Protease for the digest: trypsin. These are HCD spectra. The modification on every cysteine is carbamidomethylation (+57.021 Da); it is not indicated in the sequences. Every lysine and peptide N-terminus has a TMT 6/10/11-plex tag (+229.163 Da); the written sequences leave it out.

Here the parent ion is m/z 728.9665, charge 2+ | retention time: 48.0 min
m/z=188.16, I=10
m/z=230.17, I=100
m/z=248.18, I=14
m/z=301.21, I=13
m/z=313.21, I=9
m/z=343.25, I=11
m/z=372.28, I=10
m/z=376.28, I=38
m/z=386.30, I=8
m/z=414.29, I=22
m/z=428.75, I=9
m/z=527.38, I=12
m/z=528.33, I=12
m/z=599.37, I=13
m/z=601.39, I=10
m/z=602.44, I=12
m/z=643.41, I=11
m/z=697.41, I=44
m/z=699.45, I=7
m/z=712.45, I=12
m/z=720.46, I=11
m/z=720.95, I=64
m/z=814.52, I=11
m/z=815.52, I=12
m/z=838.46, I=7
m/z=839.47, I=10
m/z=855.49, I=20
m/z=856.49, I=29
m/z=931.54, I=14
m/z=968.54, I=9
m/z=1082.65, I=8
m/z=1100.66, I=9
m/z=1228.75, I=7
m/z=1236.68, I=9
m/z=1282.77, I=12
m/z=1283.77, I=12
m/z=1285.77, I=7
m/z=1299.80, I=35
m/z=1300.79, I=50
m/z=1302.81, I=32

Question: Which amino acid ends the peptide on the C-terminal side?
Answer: Lysine (K)

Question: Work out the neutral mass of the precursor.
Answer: The m/z less the proton mass (1.00728), all multiplied by 2, is 1455.918 Da.

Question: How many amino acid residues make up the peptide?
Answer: 9 residues.

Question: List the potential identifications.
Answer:
* LGSRPDLIK, 95%

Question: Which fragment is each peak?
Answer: y1 376.28, y3 602.44, y5 814.52, b1 343.25, b4 643.41, b6 855.49, b6-NH3 838.46, a2 372.28, precursor-NH3^2 720.46, whole tag 230.17, y5 iso1 815.52